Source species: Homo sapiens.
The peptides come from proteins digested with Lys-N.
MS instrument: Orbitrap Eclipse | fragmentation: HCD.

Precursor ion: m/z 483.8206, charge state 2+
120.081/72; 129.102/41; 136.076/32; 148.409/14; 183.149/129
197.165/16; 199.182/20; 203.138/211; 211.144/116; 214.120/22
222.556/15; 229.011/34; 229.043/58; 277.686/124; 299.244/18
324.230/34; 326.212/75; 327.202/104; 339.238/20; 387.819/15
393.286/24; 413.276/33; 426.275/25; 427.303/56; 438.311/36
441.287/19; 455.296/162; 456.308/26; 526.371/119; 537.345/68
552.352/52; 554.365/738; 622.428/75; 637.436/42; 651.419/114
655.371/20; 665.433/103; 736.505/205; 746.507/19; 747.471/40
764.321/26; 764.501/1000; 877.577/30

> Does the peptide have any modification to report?
No reportable modification.

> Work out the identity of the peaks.
764.501 (b7), 554.365 (b5), 203.138 (y2), 736.505 (a7), 455.296 (b4), 277.686 (b5(2+)), 526.371 (a5), 211.144 (b2-17), 651.419 (b6), 327.202 (int. VNI), 326.212 (b6(2+)), 427.303 (a4), 747.471 (b7-17), 324.230 (int. PLI), 413.276 (y4), 877.577 (b8), 214.120 (int. VN)

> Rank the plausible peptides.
{"KVNIVPLIA": 0.99}

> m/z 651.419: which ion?
Ion b6 is the peak at m/z 651.419: the first 6 residues (KVNIVP), charge 1+.

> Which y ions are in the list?
y2 and y4.

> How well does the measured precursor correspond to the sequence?
The error is -0.7 ppm relative to the theoretical m/z of 483.8210.

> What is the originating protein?
Septin-5 (SEPTIN5, Q99719), residues 181 to 189.